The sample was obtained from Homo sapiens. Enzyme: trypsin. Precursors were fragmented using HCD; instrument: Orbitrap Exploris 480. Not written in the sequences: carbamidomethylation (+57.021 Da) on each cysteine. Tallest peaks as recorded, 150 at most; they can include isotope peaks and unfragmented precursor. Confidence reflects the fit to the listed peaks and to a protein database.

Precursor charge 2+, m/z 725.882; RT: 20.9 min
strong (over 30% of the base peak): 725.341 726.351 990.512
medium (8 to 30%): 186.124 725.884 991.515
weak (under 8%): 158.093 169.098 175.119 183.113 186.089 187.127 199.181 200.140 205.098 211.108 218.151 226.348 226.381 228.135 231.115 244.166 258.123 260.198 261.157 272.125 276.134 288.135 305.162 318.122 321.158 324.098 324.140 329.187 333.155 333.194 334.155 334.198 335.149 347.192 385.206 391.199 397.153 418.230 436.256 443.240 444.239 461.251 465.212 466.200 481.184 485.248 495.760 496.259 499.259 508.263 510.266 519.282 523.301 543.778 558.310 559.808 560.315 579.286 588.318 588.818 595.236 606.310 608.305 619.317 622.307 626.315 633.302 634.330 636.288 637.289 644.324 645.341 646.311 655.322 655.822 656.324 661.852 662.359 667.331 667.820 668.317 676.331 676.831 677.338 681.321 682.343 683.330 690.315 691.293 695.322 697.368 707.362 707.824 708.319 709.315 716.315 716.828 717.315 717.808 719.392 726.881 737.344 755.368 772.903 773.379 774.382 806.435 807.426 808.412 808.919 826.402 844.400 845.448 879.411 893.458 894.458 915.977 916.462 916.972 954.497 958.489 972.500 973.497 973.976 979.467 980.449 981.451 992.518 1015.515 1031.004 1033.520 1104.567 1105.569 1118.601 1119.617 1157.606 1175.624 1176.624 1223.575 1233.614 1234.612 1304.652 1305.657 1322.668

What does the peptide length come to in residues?
The peptide is 15 residues long.

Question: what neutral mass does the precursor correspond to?
1449.749 Da, from (m/z − 1.00728) × 2.

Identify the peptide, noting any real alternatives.
GAFGKPSSLSTAEAK
Estimated probability: 99%

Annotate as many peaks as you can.
ion	m/z
y_2	218.151
y_3	347.192
y_4	418.230
y_5	519.282
y_6	606.310
y_7	719.392
y_8	806.435
y_9	893.458
y_10	990.512
y_10++	495.760
y_11	1118.601
y_11++	559.808
y_12	1175.624
y_12++	588.318
y_13++	661.852
y_14++	697.368
b_3	276.134
b_4	333.155
b_5	461.251
b_6	558.310
b_7	645.341
b_9	845.448
b_11	1033.520
b_12	1104.567
b_13	1233.614
b_14	1304.652
y_2-H2O	200.140
y_3-H2O	329.187
y_10-H2O	972.500
y_12-H2O	1157.606
b_3-H2O	258.123
b_5-H2O	443.240
b_11-H2O	1015.515
b_11-H2O++	508.263
b_12-H2O++	543.778
b_13-H2O++	608.305
b_14-NH3++	644.324
a_4	305.162
prec++	725.884
int GK	186.124
int FG	205.098
int PSS	272.125
int FGK	333.194
int PSSL	385.206
int GK isotope	187.127
b_4 isotope	334.155
int FGK isotope	334.198
y_10++ isotope	496.259
y_12++ isotope	588.818
y_13++ isotope	662.359
y_9 isotope	894.458
y_10-H2O isotope	973.497
y_10 isotope	991.515
y_10 2nd isotope	992.518
b_12 isotope	1105.569
y_12 isotope	1176.624
b_13 isotope	1234.612
b_14 isotope	1305.657